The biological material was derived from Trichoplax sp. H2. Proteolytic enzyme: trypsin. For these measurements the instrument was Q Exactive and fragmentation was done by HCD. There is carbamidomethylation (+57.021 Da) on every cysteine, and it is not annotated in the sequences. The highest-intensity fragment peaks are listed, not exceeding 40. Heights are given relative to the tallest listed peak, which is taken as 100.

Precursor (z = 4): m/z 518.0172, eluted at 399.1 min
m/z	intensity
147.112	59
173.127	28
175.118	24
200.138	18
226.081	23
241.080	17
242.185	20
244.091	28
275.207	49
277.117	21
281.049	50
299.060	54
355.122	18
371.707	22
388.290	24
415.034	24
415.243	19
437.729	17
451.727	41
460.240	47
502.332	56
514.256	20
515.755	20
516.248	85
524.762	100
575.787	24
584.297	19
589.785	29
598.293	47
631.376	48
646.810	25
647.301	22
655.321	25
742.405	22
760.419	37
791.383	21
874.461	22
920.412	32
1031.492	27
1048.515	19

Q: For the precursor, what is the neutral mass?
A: 2068.040 Da, the result of (m/z minus 1.00728) times 4.

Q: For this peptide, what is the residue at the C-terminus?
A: Lysine, i.e. K.

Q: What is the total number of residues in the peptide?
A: 16 residues long.

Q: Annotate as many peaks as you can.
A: 147.112 is y1 | 275.207 is y2 | 388.290 is y3 | 502.332 is y4 | 631.376 is y5 | 760.419 is y6 | 874.461 is y7 | 437.729 is y7^2 | 575.787 is y9^2 | 460.240 is b7^2 | 1048.515 is b8 | 524.762 is b8^2 | 598.293 is b9^2 | 655.321 is b10^2 | 742.405 is y6-H2O | 371.707 is y6-H2O^2 | 415.243 is b3-NH3 | 451.727 is b7-NH3^2 | 1031.492 is b8-NH3 | 515.755 is b8-H2O^2 | 516.248 is b8-NH3^2 | 589.785 is b9-NH3^2 | 646.810 is b10-NH3^2 | 226.081 is int(NE-H2O) | 242.185 is int(LK) | 244.091 is int(NE) | 277.117 is int(FE)

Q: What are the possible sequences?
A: KFRPNFEEFNEENLKK (99%)

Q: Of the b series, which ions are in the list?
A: b7, b8, b9 and b10.

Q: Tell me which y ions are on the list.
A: y1, y2, y3, y4, y5, y6, y7 and y9.